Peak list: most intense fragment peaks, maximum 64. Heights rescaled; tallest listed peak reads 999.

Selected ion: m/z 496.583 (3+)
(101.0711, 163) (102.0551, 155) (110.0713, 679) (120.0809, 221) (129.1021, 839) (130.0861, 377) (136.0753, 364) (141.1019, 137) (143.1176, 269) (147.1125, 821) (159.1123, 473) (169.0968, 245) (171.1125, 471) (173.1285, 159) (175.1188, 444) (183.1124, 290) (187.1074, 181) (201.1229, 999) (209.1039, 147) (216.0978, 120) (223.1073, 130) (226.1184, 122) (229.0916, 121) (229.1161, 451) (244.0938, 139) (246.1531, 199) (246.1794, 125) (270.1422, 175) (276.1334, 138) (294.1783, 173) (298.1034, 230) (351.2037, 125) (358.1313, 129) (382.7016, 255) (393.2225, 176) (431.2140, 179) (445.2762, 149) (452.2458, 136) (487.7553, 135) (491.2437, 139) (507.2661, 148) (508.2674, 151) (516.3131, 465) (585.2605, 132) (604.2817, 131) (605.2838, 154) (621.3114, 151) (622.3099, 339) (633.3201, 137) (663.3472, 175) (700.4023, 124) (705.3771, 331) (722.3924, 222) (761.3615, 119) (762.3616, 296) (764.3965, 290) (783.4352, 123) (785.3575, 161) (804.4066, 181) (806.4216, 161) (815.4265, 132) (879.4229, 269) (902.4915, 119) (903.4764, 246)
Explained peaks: 147.11 = y1; 705.38 = y6; 806.42 = y7; 903.48 = y8; 452.25 = y8^2; 171.11 = b2; 585.26 = b6; 129.10 = y1-H2O; 130.09 = y1-NH3; 143.12 = a2; 102.06 = E immonium
Proposed peptide: LGGNENPTSN[Deamidated]DLKK [leaning, 65%]
Neutral mass: 1486.727 Da

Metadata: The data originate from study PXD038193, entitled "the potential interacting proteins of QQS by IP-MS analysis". Source organism: Arabidopsis thaliana. Recorded for this sample: material: anthers; time: flower stage 12-15; genotype: QQS overexpression (35S:QQS-GFP); extract: anti-GFP immunoprecipitation. Enzyme: trypsin. Measured on LTQ (HCD).